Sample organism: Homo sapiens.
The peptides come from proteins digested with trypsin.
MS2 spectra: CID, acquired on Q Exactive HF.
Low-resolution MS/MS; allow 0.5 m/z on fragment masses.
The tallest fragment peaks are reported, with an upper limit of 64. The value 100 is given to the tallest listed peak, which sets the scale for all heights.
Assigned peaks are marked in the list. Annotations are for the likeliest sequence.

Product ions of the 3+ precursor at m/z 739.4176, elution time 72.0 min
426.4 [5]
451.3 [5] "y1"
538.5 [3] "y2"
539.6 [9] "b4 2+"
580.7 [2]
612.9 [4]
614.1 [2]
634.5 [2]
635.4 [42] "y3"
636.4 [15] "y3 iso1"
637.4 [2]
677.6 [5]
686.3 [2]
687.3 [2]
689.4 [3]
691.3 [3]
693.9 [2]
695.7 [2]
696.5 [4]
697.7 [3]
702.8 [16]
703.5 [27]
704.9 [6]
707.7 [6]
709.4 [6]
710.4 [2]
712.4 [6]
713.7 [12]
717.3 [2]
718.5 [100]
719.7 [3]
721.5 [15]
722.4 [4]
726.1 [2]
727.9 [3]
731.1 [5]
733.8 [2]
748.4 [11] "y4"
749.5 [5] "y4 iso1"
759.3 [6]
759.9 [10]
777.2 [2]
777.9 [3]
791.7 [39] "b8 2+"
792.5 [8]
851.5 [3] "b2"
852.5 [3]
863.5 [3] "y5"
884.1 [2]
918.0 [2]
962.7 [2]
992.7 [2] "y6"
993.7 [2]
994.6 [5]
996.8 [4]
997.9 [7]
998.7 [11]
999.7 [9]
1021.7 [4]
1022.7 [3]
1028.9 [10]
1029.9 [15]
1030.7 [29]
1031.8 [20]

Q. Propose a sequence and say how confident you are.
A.
1) [TMTpro]-K[TMTpro]NPEM[Oxidation]EDLPSK[TMTpro] [99%]

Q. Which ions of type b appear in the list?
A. b2, b4 and b8.

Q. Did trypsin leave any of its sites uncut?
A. Yes, 1: after K1.

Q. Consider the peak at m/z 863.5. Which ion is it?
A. m/z 863.5 is labelled y5, which refers to the last 5 residues (DLPSK), charge 1+.